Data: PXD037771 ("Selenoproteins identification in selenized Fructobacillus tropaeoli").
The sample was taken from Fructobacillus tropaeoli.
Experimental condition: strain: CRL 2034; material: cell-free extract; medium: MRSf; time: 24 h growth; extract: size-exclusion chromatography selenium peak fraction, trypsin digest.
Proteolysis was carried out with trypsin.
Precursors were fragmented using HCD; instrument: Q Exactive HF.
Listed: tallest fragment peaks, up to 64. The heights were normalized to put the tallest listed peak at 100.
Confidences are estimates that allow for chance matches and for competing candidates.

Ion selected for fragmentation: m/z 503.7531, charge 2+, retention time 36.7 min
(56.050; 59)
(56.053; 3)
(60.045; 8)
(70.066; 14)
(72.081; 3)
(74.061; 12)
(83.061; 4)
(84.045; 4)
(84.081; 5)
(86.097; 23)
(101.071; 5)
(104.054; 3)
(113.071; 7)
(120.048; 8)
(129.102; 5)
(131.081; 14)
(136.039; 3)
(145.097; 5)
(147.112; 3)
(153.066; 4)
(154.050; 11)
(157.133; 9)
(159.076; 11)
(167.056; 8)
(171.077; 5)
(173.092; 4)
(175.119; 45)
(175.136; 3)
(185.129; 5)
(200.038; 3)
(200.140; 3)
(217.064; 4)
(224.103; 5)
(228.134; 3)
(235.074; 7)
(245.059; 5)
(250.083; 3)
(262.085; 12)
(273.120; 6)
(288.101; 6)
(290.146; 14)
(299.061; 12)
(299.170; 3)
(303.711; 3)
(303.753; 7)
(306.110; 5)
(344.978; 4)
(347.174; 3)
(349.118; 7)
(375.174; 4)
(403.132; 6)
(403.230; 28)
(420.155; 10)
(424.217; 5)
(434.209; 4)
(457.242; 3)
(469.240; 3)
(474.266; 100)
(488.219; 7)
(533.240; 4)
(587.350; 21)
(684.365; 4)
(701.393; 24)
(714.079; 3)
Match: ASM(+15.99)NIALDR (secure, 99%)
Molecular formula: C40H71N13O15S
Calculated monoisotopic mass: 1005.4913 Da
Precursor mass error: +0.3 ppm
Matched intensity: 62%
Taxon: Fructobacillus tropaeoli
Observed mass: 1005.492 Da
Fragment ions: S immonium = 60.045 | L/I immonium = 86.097 | M immonium = 104.054 | a2 = 131.081 | internal-IA-CO = 157.133 | b2 = 159.076 | y1 = 175.119 | internal-IA = 185.129 | internal-NI-CO = 200.140 | internal-SM(+15.99)-H2O = 217.064 | internal-NI = 228.134 | internal-SM(+15.99) = 235.074 | internal-M(+15.99)N = 262.085 | y2-NH3 = 273.120 | b3-H2O = 288.101 | y2 = 290.146 | internal-NIA = 299.170 | b3 = 306.110 | internal-SM(+15.99)N = 349.118 | b4-NH3 = 403.132 | y3 = 403.230 | b4 = 420.155 | y4-NH3 = 457.242 | b5-CH4SO = 469.240 | y4 = 474.266 | b5 = 533.240 | y5 = 587.350 | y6-NH3 = 684.365 | y6 = 701.393